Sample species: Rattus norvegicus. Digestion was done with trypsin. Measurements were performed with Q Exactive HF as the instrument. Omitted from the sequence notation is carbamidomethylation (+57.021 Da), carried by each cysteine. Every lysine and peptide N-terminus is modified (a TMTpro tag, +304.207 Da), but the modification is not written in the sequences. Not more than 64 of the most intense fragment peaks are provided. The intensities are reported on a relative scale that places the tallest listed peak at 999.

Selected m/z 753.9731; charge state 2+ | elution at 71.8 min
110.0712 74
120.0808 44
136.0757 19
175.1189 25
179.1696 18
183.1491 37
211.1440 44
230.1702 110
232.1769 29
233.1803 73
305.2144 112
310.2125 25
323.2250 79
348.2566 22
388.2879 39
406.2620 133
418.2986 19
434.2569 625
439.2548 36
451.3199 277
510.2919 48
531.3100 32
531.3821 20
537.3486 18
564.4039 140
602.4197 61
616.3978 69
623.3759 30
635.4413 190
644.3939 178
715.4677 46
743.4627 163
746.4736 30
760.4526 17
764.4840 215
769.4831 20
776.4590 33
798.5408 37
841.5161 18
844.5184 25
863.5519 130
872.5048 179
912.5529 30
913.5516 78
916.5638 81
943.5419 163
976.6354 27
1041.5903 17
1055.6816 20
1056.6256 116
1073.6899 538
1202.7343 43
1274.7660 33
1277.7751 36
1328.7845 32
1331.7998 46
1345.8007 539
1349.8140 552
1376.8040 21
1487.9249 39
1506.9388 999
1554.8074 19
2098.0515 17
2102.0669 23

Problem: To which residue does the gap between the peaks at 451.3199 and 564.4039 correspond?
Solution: With a residue mass of 113.0841, leucine or isoleucine (L/I) matches the gap of 113.0840.

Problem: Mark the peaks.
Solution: internal PL-CO = 183.1491; internal PL = 211.1440; intact tag = 305.2144; internal PLV = 310.2125; a1 = 406.2620; b1 = 434.2569; internal PLVE = 439.2548; y1 = 451.3199; internal PLVEA = 510.2919; b2 = 531.3100; y7++ = 537.3486; y2 = 564.4039; a3 = 616.3978; internal PLVEAL = 623.3759; y3 = 635.4413; b3 = 644.3939; a4 = 715.4677; b4 = 743.4627; y4-H2O = 746.4736; y4 = 764.4840; y5 = 863.5519; b5 = 872.5048; b6 = 943.5419; y6 = 976.6354; y7-H2O = 1055.6816; b7 = 1056.6256; y7 = 1073.6899; prec = 1506.9388

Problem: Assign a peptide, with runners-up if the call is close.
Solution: EPLVEALK [almost certain, 99%]

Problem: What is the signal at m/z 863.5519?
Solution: Identity of m/z 863.5519: y5 - the last 5 residues (VEALK), charge 1+.

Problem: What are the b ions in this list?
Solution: b1, b2, b3, b4, b5, b6 and b7.

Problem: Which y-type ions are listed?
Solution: y1, y2, y3, y4, y5, y6 and y7.